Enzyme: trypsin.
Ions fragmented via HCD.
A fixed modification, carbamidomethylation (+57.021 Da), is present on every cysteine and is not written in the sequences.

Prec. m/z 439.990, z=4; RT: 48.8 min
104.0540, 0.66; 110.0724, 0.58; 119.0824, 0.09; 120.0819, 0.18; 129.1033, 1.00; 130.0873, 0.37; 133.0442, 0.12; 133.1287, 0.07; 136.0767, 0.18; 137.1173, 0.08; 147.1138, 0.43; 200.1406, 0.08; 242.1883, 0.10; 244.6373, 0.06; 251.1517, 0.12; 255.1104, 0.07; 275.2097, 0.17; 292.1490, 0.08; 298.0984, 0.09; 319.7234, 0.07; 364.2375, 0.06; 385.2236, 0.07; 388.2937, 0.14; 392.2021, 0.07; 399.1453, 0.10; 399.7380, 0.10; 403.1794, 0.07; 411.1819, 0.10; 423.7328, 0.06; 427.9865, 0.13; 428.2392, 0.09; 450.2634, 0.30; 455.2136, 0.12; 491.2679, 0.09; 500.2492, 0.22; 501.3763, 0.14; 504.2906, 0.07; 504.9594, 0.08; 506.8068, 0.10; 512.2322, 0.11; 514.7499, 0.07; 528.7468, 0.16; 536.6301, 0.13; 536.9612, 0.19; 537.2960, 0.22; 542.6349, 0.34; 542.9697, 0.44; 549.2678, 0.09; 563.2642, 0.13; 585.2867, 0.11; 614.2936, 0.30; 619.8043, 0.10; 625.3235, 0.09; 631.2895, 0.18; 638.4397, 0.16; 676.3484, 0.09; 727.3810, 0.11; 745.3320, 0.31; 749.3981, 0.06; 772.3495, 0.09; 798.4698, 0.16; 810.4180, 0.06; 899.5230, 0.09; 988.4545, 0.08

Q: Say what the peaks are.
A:
mz,ion
147.1138,y1 +K
275.2097,y2 +K
388.2937,y3 +L
501.3763,y4 +L
638.4397,y5 +H
319.7234,y5(2+)
798.4698,y6 +C
399.7380,y6(2+)
899.5230,y7 +T
450.2634,y7(2+)
506.8068,y8(2+) +L
504.2906,y12(3+)
542.6349,y13(3+) +D
403.1794,b3 +MDR
631.2895,b5 +LD
745.3320,b6 +N
129.1033,y1-H2O
130.0873,y1-NH3
242.1883,int. LK
251.1517,int. HL
298.0984,int. CH
364.2375,int. HLL
385.2236,int. DRL
399.1453,int. TCH
411.1819,int. CHL
500.2492,int. DRLD
512.2322,int. LTCH
104.0540,imm(M)
110.0724,imm(H)
133.0442,imm(C(cam))
542.9697,y13(3+)+i

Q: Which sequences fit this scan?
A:
#1 MDRLDNLTCHLLKK (prob. 99%)

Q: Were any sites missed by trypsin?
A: 2 skipped, after R3 and K13.